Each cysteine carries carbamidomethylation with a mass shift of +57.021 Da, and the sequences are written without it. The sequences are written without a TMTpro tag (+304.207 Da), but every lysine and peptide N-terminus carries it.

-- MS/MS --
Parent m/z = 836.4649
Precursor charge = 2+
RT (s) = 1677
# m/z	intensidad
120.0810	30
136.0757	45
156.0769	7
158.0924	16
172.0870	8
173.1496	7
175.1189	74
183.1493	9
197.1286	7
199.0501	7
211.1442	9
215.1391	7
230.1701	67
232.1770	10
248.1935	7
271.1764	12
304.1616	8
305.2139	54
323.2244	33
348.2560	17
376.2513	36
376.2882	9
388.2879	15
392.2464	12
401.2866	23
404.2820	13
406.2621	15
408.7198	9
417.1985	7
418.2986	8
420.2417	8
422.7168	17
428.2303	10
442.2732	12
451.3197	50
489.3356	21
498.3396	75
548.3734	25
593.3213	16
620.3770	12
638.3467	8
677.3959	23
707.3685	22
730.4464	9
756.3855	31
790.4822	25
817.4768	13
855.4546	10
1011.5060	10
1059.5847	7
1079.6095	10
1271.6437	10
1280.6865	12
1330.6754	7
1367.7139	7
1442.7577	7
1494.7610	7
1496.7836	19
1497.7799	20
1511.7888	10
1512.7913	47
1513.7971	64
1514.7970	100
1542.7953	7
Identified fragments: y1 +R (175.12), y3 +IL (401.29), y6 +SLE (730.45), y7 +S (817.48), y9 +YV (1079.61), y11 +SN (1280.69), b1 +S (392.25), b3 +SN (593.32), b4 +Y (756.39), b5 +V (855.45), b9 (1271.64), y1-NH3 (158.09), y2-NH3 (271.18), b7-H2O (1011.51), internal SSLE (417.20), immonium Y (136.08), tag ion (305.21)
Shortlist:
  SSNYVSSLEILR, 99%
Elemental formula: C67[13C]7H123N17[15N]2O24
Error: -0.7 ppm
Matched intensity: 28%
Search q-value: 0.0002
Protein: Titin (Ttn, A2ASS6)
Residues: 4394-4405
Protein's organism: Mus musculus
Precursor neutral mass: 1670.915 Da

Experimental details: Sample species: Mus musculus. Sample conditions: strain: C57BL/6J; material: embryonic heart ventricle; time: embryonic day 15.5; multiplexed genotypes: wild type and homozygous Actn2 p.Met228Thr (6 each). Cleavage enzyme: trypsin. MS used: Q Exactive HF.